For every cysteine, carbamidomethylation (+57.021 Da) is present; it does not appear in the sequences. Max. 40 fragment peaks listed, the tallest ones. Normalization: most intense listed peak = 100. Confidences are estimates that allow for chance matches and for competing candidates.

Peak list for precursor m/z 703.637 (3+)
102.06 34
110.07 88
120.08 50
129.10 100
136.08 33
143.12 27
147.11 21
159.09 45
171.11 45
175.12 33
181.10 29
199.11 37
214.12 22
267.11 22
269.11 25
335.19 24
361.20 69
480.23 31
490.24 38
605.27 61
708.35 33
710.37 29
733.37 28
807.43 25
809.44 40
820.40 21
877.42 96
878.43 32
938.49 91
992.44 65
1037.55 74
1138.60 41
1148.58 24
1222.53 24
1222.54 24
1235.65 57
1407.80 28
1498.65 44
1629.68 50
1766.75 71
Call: [+43.0058]-AVEHMFETEDGSKDEWR (probable)
Mods: carbamylation on the N-terminus
Formula: C89H129N25O33S
Intensity explained: 51%
Protein match: Spindlin-1 (SPIN1, Q9Y657)
Position in protein: 136-152
Peak identities: 102.06 is immonium E; 110.07 is immonium H; 120.08 is immonium F; 159.09 is immonium W; 175.12 is y1; 214.12 is b2; 267.11 is internal-EH; 269.11 is internal-HM; 361.20 is y2; 490.24 is y3; 605.27 is y4; 733.37 is y5; 820.40 is y6; 877.42 is y7; 992.44 is y8; 1222.53 is y10; 1498.65 is y12; 1629.68 is y13; 1766.75 is y14

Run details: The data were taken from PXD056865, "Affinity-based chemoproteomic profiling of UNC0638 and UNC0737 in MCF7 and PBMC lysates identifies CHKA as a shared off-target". Organism of origin: Homo sapiens. The protease here was trypsin. Acquisition instrument: Q Exactive. Where isotope peaks gave a fragment's charge, it was converted to its singly charged m/z.